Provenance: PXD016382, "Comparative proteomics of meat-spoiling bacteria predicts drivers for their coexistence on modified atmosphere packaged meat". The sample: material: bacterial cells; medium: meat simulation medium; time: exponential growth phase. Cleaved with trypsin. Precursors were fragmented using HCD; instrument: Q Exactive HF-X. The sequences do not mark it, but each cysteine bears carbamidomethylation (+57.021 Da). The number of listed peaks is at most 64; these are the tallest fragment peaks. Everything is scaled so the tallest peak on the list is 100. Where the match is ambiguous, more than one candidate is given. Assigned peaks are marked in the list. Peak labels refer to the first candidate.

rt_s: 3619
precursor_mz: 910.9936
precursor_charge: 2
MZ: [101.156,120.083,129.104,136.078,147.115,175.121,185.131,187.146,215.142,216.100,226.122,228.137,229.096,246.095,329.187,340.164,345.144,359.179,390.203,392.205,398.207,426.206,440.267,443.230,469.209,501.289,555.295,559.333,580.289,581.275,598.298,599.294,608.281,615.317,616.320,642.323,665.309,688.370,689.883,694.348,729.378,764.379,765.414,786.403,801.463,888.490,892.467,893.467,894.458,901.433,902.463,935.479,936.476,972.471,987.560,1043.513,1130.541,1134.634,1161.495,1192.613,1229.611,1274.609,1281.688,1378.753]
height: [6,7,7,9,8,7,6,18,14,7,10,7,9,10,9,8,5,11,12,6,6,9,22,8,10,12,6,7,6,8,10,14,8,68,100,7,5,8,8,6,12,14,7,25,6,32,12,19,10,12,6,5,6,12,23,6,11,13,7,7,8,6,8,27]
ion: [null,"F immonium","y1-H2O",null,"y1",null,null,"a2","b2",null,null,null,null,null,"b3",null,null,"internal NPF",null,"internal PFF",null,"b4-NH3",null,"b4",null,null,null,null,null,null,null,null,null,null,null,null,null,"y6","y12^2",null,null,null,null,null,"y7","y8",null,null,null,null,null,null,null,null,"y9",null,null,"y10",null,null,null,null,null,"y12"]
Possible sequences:
#1 TLNNPFFVSLENGIQK (0.99)
Chemical formula: C83H129N21O25
Monoisotopic mass: 1819.9468 Da
Mass error: +14.2 ppm
Bond coverage: 9 of 15
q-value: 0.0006
Protein: D-ribose ABC transporter substrate-binding protein (RAK27_09695, A0AAW9K6B9)
Protein positions: 35-50
Taxon: Carnobacterium maltaromaticum
Neutral mass: 1819.973 Da
Peptide ends: one end was not made by the enzyme
Order not shown by the fragments: T1-L2, P5-F6, E11-Q15